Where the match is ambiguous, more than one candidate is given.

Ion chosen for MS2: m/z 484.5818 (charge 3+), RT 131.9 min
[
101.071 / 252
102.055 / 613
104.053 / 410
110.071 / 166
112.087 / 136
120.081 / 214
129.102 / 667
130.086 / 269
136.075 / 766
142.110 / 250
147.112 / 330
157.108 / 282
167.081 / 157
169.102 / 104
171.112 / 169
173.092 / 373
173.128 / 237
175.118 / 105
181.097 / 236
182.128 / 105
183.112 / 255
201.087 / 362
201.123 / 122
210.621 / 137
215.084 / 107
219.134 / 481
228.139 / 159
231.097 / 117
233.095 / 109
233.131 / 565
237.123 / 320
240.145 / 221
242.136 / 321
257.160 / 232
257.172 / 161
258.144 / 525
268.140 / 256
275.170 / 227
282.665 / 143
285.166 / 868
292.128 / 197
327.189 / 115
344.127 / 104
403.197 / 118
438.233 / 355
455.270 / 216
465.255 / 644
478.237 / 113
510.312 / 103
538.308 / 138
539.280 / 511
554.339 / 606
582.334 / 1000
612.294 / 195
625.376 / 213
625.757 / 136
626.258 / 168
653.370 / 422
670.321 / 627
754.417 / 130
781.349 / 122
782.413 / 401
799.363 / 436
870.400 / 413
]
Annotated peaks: y1+ +K = 147.112, y2+ +Q = 275.170, y3+ +Y = 438.233, y4+ +T = 539.280, y5+ +M = 670.321, y6+ +E = 799.363, y7+ +A = 870.400, b2+ +RQ = 285.166, b4++ +PT = 242.136, b5+ +V = 582.334, b6+ +A = 653.370, b6++ = 327.189, b7+ +E = 782.413, y1-H2O+ = 129.102, y1-NH3+ = 130.086, y2-H2O+ = 257.160, y2-NH3+ = 258.144, y6-H2O+ = 781.349, b2-NH3+ = 268.140, b4-H2O+ = 465.255, b4-H2O++ = 233.131, b5-H2O++ = 282.665, a2+ = 257.172, a5+ = 554.339, a6+ = 625.376, a7+ = 754.417, int(VA) = 171.112, int(AE-CO) = 173.092, int(TV-CO) = 173.128, int(TV-H2O) = 183.112, int(AE) = 201.087, int(TV) = 201.123, int(MT-H2O) = 215.084, int(MT) = 233.095, int(YQ) = 292.128, Q immonium = 101.071, E immonium = 102.055, M immonium = 104.053, R-NH3 immonium = 112.087, Y immonium = 136.075
Suggested sequence: RQPTVAEMTYQK
Probability correct: 99%
Close rivals: none found
Elemental formula: C62H102N18O20S
Precursor mass error: -0.2 ppm
Matched intensity: 77%
Bond coverage: 9 of 11

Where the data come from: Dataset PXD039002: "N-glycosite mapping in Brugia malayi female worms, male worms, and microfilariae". Organism: Brugia malayi. Proteolytic enzyme: trypsin. Instrument = Q Exactive.